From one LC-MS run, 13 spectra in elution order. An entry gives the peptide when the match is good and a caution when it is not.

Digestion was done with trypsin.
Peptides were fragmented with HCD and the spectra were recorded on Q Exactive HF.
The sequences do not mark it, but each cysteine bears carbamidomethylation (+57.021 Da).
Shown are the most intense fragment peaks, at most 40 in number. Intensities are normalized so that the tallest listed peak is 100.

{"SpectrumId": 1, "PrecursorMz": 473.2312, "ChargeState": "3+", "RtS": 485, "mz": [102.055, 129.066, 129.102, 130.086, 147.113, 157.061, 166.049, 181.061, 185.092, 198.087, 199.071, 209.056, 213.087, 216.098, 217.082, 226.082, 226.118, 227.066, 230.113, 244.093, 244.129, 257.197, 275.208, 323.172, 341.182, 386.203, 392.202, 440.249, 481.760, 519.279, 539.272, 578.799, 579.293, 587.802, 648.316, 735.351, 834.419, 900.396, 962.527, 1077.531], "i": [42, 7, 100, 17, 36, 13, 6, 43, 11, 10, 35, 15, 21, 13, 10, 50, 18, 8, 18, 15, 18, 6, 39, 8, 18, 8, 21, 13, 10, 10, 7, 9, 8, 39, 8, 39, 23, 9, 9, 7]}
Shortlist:
#1 ENPDKVSEEDKK: near certain
What each peak is: 102.055 a_1, 129.102 y_1-H2O, 130.086 y_1-NH3, 147.113 y_1, 185.092 int PD-CO, 199.071 int SE-H2O, 213.087 int PD, 216.098 a_2, 217.082 int SE, 226.082 b_2-H2O, 227.066 b_2-NH3, 244.093 b_2, 244.129 int DK, 257.197 y_2-H2O, 275.208 y_2, 341.182 int PDK, 392.202 y_10+++, 440.249 int PDKV, 481.760 y_8++, 519.279 y_4, 539.272 y_9++, 578.799 y_10-H2O++, 579.293 y_10-NH3++, 587.802 y_10++, 648.316 y_5, 735.351 y_6, 834.419 y_7, 962.527 y_8, 1077.531 y_9

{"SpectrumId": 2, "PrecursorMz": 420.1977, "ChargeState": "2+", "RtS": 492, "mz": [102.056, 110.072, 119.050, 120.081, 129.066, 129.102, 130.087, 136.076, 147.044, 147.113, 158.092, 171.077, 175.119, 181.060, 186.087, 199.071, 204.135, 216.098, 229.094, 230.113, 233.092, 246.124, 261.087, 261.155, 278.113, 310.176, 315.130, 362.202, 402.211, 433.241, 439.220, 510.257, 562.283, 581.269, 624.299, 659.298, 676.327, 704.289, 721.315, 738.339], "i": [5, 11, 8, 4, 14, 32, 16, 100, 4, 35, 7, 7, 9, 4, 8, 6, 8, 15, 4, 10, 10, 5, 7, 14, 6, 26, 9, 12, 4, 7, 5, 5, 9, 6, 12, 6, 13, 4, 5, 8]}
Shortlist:
#1 TNNAEYK: near certain
What each peak is: 102.056 imm(E), 129.102 y_1-H2O, 130.087 y_1-NH3, 136.076 imm(Y), 147.113 y_1, 158.092 int NA-CO, 186.087 int NA, 199.071 b_2-NH3, 216.098 b_2, 229.094 int NN, 310.176 y_2, 315.130 int NAE, 439.220 y_3, 510.257 y_4, 624.299 y_5, 721.315 y_6-NH3, 738.339 y_6

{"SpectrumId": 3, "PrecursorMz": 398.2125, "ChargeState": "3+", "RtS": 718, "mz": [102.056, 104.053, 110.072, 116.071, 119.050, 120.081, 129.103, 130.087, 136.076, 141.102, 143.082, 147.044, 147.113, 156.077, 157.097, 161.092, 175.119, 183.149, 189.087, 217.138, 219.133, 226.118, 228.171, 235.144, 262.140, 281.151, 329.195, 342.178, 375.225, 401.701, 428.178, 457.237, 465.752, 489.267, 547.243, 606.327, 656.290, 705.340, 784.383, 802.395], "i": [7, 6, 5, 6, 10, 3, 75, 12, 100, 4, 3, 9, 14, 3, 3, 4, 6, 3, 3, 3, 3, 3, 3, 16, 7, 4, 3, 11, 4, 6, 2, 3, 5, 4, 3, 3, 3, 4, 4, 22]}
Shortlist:
#1 YVKPSENLDK: near certain
What each peak is: 102.056 imm(E), 129.103 y_1-H2O, 130.087 y_1-NH3, 136.076 imm(Y), 147.113 y_1, 228.171 int VK, 235.144 a_2, 262.140 y_2, 375.225 y_3, 401.701 y_7++, 428.178 int PSEN, 465.752 y_8++, 489.267 y_4, 656.290 int PSENLD, 705.340 y_6, 784.383 y_7-H2O, 802.395 y_7

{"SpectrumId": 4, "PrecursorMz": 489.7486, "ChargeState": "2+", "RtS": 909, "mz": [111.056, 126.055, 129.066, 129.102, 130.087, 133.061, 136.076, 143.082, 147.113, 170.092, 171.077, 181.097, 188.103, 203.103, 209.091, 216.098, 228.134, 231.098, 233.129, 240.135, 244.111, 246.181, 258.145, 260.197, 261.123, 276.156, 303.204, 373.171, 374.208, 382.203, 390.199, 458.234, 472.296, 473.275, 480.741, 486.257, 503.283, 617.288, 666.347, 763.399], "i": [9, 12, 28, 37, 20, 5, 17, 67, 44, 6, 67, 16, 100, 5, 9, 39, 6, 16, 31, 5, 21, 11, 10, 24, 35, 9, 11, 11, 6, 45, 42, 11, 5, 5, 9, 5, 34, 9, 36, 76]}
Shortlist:
#1 NTPYINEK: near certain
What each peak is: 129.102 y_1-H2O, 130.087 y_1-NH3, 136.076 imm(Y), 147.113 y_1, 188.103 a_2, 216.098 b_2, 228.134 int IN, 233.129 int PY-CO, 258.145 y_2-H2O, 261.123 int PY, 276.156 y_2, 373.171 y_3-NH3, 374.208 int PYI, 382.203 y_6++, 390.199 y_3, 480.741 precursor-H2O++, 486.257 y_4-NH3, 503.283 y_4, 666.347 y_5, 763.399 y_6

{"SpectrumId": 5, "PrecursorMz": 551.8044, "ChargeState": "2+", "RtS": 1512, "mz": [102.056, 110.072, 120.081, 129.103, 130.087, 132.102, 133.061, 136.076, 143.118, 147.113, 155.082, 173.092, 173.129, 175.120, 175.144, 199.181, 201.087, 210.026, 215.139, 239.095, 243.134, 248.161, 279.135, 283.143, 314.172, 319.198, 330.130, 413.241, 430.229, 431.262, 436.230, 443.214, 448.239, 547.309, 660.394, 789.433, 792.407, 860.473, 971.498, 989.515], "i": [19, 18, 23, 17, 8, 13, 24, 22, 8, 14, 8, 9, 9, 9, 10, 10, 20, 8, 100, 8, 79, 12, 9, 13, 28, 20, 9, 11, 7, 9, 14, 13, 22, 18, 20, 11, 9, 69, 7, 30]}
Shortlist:
#1 IEAELVEATK: near certain
What each peak is: 102.056 imm(E), 129.103 y_1-H2O, 130.087 y_1-NH3, 147.113 y_1, 155.082 int AT-H2O, 173.092 int AT, 201.087 int EA, 215.139 a_2, 243.134 b_2, 248.161 y_2, 314.172 b_3, 319.198 y_3, 330.130 int EAE, 413.241 int AELV, 430.229 y_4-H2O, 443.214 b_4, 448.239 y_4, 547.309 y_5, 660.394 y_6, 789.433 y_7, 860.473 y_8, 971.498 y_9-H2O, 989.515 y_9

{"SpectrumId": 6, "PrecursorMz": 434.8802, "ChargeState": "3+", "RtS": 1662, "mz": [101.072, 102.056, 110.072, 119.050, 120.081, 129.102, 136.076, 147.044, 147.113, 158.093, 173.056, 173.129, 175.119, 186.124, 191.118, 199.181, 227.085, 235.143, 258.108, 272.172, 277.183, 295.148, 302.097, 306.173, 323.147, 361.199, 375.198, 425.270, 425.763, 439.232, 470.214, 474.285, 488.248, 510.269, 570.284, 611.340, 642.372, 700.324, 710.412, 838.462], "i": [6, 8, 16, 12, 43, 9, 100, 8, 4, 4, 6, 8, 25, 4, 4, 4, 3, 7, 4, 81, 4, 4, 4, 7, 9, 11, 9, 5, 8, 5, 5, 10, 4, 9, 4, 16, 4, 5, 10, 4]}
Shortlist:
#1 YGDEQVHIWR: near certain
What each peak is: 101.072 imm(Q), 102.056 imm(E), 110.072 imm(H), 136.076 imm(Y), 158.093 y_1-NH3, 173.056 int GD, 175.119 y_1, 258.108 int EQ, 302.097 int GDE, 306.173 y_4++, 361.199 y_2, 474.285 y_3, 570.284 y_9++, 611.340 y_4, 710.412 y_5, 838.462 y_6

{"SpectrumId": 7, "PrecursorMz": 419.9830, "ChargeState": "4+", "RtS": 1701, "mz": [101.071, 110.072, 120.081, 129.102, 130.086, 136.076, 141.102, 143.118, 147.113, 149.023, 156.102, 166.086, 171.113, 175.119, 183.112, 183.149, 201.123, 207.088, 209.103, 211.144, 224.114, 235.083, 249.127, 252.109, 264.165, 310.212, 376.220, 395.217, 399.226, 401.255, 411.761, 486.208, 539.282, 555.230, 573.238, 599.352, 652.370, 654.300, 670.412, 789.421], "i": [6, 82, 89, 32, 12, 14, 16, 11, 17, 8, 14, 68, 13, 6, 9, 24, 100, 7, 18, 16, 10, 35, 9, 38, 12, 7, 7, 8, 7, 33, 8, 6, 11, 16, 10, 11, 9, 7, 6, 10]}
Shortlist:
#1 DINHPIVVHIYTQK: very likely
What each peak is: 101.071 imm(Q), 110.072 imm(H), 129.102 y_1-H2O, 130.086 y_1-NH3, 136.076 imm(Y), 147.113 y_1, 201.123 a_2, 310.212 int PIV, 376.220 y_3, 395.217 b_7++, 539.282 y_4, 599.352 y_10++, 652.370 y_5, 789.421 b_7

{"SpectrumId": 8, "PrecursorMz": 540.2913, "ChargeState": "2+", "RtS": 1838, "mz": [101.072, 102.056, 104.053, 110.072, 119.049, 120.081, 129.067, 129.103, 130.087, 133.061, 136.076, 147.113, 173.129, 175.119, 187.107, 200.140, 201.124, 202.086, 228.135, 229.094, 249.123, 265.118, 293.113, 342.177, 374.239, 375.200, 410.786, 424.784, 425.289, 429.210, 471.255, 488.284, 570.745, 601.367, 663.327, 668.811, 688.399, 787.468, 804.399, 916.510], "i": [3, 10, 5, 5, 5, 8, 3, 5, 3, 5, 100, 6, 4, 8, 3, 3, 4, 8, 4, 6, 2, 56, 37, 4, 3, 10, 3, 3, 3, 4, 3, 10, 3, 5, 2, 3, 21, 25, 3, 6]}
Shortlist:
#1 YEVSLNNIK: near certain
What each peak is: 102.056 imm(E), 129.103 y_1-H2O, 130.087 y_1-NH3, 136.076 imm(Y), 147.113 y_1, 173.129 int SL-CO, 187.107 int VS, 200.140 int LN-CO, 201.124 int SL, 228.135 int LN, 229.094 int NN, 265.118 a_2, 293.113 b_2, 342.177 int LNN, 374.239 y_3, 429.210 int SLNN, 471.255 y_4-NH3, 488.284 y_4, 601.367 y_5, 688.399 y_6, 787.468 y_7, 916.510 y_8

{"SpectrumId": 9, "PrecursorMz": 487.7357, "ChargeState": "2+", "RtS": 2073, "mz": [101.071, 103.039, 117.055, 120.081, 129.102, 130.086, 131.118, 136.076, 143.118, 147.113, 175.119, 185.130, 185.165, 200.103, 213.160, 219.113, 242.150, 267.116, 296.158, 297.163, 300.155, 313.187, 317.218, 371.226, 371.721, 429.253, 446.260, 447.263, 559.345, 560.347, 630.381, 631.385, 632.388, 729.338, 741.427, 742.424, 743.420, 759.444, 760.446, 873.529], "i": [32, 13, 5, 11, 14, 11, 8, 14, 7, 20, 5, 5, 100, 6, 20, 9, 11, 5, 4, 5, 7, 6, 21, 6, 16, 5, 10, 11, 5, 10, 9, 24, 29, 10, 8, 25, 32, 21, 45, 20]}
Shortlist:
#1 YMEIFSGK: toss-up
What each peak is: 120.081 imm(F), 129.102 y_1-H2O, 130.086 y_1-NH3, 136.076 imm(Y), 147.113 y_1, 267.116 a_2

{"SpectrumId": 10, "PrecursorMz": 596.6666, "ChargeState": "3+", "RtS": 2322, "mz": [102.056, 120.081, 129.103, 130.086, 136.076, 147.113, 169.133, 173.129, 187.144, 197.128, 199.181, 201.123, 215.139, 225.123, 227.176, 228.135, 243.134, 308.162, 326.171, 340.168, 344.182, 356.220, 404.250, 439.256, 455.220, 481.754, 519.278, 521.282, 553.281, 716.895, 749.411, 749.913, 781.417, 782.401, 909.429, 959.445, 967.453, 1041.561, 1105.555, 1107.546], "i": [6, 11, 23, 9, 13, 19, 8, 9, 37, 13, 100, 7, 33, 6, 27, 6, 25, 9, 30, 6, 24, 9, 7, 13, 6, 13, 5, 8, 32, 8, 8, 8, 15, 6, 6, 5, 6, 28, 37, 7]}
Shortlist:
#1 IIEITIPVKM[+15.9949]DDGSIK: very likely
What each peak is: 102.056 imm(E), 129.103 y_1-H2O, 130.086 y_1-NH3, 147.113 y_1, 169.133 int PV-CO, 173.129 int SI-CO, 187.144 int IT-CO, 197.128 int PV, 199.181 a_2, 201.123 int SI, 215.139 int IT, 225.123 int IE-H2O, 227.176 b_2, 243.134 int IE, 326.171 int EIT-H2O, 344.182 int EIT, 356.220 b_3, 404.250 y_4, 455.220 y_8++, 519.278 y_5, 521.282 y_10-CH4SO++, 553.281 y_10++, 716.895 y_13++, 749.411 y_14-CH4SO++, 749.913 y_14-CH4SO++ 13C, 781.417 y_14++, 909.429 y_8, 1041.561 y_10-CH4SO, 1105.555 y_10

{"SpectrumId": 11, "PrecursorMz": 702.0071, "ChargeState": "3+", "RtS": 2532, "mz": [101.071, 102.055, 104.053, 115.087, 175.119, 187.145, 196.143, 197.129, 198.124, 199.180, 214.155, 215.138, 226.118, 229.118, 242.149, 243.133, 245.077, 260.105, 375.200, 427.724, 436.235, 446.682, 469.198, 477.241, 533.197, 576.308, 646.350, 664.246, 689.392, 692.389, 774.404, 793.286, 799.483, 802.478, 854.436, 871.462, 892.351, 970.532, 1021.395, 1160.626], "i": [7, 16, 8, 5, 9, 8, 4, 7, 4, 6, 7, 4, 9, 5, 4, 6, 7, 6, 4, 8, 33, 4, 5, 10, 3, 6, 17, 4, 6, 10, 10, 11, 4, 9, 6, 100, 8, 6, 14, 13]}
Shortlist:
#1 MQSGEMEVELVPQGTLAER: near certain
What each peak is: 101.071 imm(Q), 102.055 imm(E), 104.053 imm(M), 175.119 y_1, 187.145 int TL-CO, 197.129 int VP, 198.124 int PQ-CO, 215.138 int TL, 226.118 int PQ, 229.118 int EV, 243.133 int EL, 260.105 b_2, 375.200 y_3, 427.724 y_8-NH3++, 436.235 y_8++, 533.197 b_5, 646.350 y_6, 664.246 b_6, 774.404 y_7, 793.286 b_7, 854.436 y_8-NH3, 871.462 y_8, 892.351 b_8, 970.532 y_9, 1021.395 b_9

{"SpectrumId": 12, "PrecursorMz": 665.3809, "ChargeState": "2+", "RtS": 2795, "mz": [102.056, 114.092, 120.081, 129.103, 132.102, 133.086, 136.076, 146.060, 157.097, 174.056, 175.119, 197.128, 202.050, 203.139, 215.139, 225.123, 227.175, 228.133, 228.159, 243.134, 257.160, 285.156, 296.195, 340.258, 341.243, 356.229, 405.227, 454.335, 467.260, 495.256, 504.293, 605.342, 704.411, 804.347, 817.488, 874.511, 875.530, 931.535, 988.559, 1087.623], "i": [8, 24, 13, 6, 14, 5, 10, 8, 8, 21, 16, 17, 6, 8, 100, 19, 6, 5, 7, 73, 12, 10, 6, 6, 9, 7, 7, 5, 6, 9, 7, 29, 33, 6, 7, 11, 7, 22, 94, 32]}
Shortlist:
#1 ELVGGGLVTVMVR: near certain
What each peak is: 102.056 a_1, 129.103 int VG-CO, 157.097 int VG, 175.119 y_1, 215.139 a_2, 225.123 b_2-H2O, 228.133 int GGL, 243.134 b_2, 257.160 y_2-NH3, 285.156 int GGGL, 405.227 y_3, 495.256 b_6-H2O, 504.293 y_4, 605.342 y_5, 704.411 y_6, 817.488 y_7, 874.511 y_8, 931.535 y_9, 988.559 y_10, 1087.623 y_11

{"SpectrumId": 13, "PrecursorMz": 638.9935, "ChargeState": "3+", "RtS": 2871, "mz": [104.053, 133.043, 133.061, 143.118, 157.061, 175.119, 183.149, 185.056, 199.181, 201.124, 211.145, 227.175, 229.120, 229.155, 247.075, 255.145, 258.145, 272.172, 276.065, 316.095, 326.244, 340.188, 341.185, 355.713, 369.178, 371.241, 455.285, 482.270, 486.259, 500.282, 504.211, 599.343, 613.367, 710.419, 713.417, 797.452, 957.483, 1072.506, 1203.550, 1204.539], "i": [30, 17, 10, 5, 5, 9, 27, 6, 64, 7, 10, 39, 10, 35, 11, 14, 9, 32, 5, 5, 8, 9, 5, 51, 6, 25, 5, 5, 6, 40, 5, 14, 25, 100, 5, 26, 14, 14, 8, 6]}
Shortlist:
#1 LIVESGLMDCSPIEVPR: near certain
What each peak is: 104.053 imm(M), 133.043 imm(C(cam)), 175.119 y_1, 183.149 int PI-CO, 199.181 a_2, 201.124 int VE-CO, 211.145 int PI, 227.175 b_2, 229.120 int VE, 247.075 int MD, 255.145 y_2-NH3, 258.145 int SGL, 272.172 y_2, 276.065 int DC, 326.244 b_3, 340.188 int PIE, 355.713 y_6++, 371.241 y_3, 455.285 b_4, 482.270 y_4-H2O, 500.282 y_4, 599.343 b_6, 613.367 y_5, 710.419 y_6, 797.452 y_7, 957.483 y_8, 1072.506 y_9, 1203.550 y_10